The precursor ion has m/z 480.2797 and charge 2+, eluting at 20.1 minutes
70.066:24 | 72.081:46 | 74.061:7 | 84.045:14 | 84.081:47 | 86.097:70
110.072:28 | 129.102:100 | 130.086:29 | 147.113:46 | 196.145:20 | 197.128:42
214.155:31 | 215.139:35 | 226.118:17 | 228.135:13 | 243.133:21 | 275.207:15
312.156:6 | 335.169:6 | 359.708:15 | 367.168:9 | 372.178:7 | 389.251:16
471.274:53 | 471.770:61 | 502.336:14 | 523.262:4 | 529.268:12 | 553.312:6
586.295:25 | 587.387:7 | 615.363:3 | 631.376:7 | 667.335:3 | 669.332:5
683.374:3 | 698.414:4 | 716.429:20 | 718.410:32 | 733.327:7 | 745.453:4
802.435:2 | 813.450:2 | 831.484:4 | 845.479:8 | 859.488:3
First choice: QLSELNKK (99%)
Modified residues: none; Elemental formula: C41H74N12O14; Calculated monoisotopic mass: 958.5447 Da; Bonds covered: 6 of 7; Measured neutral mass: 958.545 Da; Order not shown by the fragments: Q1-L2
Interpreted peaks: 147.113 y(1), 275.207 y(2), 389.251 y(3), 502.336 y(4), 631.376 y(5), 718.410 y(6), 359.708 y(6)^2+, 813.450 b(7), 129.102 y(1)-H2O, 130.086 y(1)-NH3, 312.156 b(3)-NH3, 667.335 b(6)-H2O, 214.155 a(2), 471.274 prec-H2O^2+, 471.770 prec-NH3^2+, 215.139 int. EL-CO, 228.135 int. LN, 243.133 int. EL, 84.045 Imm-E-H2O, 84.081 Imm-K-NH3, 86.097 Imm-L/I

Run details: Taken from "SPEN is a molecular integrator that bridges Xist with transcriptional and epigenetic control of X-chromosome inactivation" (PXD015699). Species sampled: Mus musculus. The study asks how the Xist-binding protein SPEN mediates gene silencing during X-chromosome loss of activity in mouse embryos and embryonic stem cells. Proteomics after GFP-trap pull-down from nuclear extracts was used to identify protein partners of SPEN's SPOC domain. Protein digestion was performed with trypsin. Measured on Q Exactive HF-X (HCD).